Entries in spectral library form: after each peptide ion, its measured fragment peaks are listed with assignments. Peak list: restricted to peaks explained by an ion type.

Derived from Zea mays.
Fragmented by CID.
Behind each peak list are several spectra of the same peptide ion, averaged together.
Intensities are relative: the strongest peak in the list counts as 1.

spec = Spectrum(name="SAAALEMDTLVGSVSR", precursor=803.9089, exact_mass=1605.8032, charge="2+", mz=np.array([230.109, 301.148, 386.235, 414.230, 448.245, 505.265, 525.259, 543.268, 604.334, 656.292, 674.308, 717.414, 724.871, 725.367, 789.335, 795.388, 818.462, 872.367, 890.390, 891.387, 933.491, 1064.525, 1084.525, 1175.551, 1193.566, 1306.649]), i=np.array([0.139, 0.533, 0.244, 0.482, 0.242, 0.955, 0.128, 0.454, 0.964, 0.099, 0.332, 0.373, 0.166, 0.177, 0.255, 0.367, 0.514, 0.171, 0.133, 0.148, 0.732, 0.938, 0.063, 0.137, 1.000, 0.408]), label=["b3", "b4", "a5", "b5", "y4", "y5", "b6-H2O", "b6", "y6", "b7-H2O", "b7", "y7", "y14²⁺", "y14²⁺ iso1", "b8", "precursor-NH3²⁺", "y8", "b9-H2O", "b9", "b9 iso1", "y9", "y10", "b11-H2O", "y11-H2O", "y11", "y12"])
Est. probability: 0.99

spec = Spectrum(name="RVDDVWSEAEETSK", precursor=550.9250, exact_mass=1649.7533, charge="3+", mz=np.array([464.229, 486.223, 585.291, 593.269, 664.304, 771.363, 793.356, 840.381, 858.404, 880.380]), i=np.array([0.111, 1.000, 1.000, 0.184, 0.521, 0.321, 0.252, 0.115, 0.105, 0.726]), label=["y4", "b4", "b5", "y5", "y6", "b6", "y7", "b7-H2O", "b7", "y8"])
Est. probability: 0.99

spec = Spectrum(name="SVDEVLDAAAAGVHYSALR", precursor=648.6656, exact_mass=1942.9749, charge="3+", mz=np.array([245.073, 300.150, 302.134, 328.179, 373.699, 431.169, 558.292, 593.814, 609.327, 651.324, 707.866, 746.386, 879.433, 879.934, 902.471, 973.510, 1044.543, 1115.589, 1116.585, 1186.623]), i=np.array([0.187, 0.147, 0.222, 0.224, 0.151, 0.432, 0.248, 0.408, 0.232, 0.550, 1.000, 0.637, 0.315, 0.435, 0.383, 0.615, 0.430, 0.185, 0.191, 0.221]), label=["int DE", "int LDA", "b3", "int VLD", "y6²⁺", "b4", "y11²⁺", "y12²⁺", "y5", "y13²⁺", "y14²⁺", "y6", "y17²⁺", "y17²⁺ iso1", "y8", "y9", "y10", "y11", "y11 iso1", "y12"])
Est. probability: 0.99

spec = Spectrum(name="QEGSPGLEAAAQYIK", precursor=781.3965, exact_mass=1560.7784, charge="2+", mz=np.array([385.128, 402.156, 423.252, 551.305, 580.813, 581.313, 693.387, 764.424, 772.378, 772.884, 893.462, 1063.563, 1160.623]), i=np.array([0.254, 0.227, 0.160, 0.173, 0.590, 0.751, 0.272, 0.370, 0.750, 1.000, 0.301, 0.165, 0.894]), label=["b4-NH3", "b4", "y3", "y4", "y11²⁺", "y11²⁺ iso1", "y6", "y7", "precursor-H2O²⁺", "precursor-NH3²⁺", "y8", "y10", "y11"])
Est. probability: 0.99

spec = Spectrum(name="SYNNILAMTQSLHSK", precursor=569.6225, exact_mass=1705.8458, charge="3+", mz=np.array([223.104, 234.140, 342.171, 371.195, 462.152, 479.180, 484.276, 501.746, 558.290, 564.276, 571.310, 575.241, 592.262, 682.339, 699.368, 728.870, 782.402, 800.416, 931.453, 984.479, 1002.490, 1115.575]), i=np.array([0.358, 0.109, 0.304, 0.308, 0.119, 0.225, 0.145, 0.218, 0.224, 0.156, 0.435, 0.126, 0.299, 0.265, 0.588, 0.273, 0.157, 1.000, 0.625, 0.103, 0.915, 0.538]), label=["a2", "y2", "int NNI", "y3", "b4-NH3", "b4", "y4", "y9²⁺", "y10²⁺", "a5", "y5", "b5-NH3", "b5", "y6-NH3", "y6", "y13²⁺", "y7-H2O", "y7", "y8", "y9-H2O", "y9", "y10"])
Est. probability: 0.99